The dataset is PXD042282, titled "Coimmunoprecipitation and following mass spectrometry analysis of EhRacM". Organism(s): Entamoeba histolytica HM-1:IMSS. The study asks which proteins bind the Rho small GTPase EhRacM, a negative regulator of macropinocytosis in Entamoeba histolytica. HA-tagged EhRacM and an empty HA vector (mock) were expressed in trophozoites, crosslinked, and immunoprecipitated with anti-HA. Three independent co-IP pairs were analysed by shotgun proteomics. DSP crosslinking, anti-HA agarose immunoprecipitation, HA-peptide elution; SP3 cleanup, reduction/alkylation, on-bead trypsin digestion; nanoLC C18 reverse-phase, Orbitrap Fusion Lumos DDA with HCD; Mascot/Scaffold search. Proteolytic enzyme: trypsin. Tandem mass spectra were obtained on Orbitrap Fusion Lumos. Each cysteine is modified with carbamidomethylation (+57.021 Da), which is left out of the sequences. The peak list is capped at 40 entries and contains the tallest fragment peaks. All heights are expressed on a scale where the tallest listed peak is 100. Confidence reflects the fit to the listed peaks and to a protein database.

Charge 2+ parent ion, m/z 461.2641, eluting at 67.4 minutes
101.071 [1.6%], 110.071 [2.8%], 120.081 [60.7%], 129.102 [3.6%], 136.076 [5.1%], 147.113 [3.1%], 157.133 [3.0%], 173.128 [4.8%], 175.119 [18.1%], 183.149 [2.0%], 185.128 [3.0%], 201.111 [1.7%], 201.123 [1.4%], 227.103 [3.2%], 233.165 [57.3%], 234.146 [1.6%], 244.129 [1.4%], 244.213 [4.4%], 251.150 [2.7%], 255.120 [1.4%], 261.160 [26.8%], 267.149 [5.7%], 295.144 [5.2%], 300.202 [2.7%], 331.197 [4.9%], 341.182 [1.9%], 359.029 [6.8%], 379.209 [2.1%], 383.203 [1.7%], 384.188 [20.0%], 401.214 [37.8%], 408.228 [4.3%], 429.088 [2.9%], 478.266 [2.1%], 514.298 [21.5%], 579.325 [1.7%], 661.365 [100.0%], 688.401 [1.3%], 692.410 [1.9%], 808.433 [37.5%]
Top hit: IFFIPER, probability 99%
PTMs: none
Molecular formula: C46H68N10O10
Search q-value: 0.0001
Measured neutral mass: 920.514 Da
Peak labels: imm F at 120.08, y1 at 175.12, int(PE) at 227.10, a2 at 233.17, b2 at 261.16, int(FF-CO) at 267.15, int(FF) at 295.14, y3-H2O at 383.20, y3-NH3 at 384.19, y3 at 401.21, b3 at 408.23, y4 at 514.30, y5 at 661.37, y6 at 808.43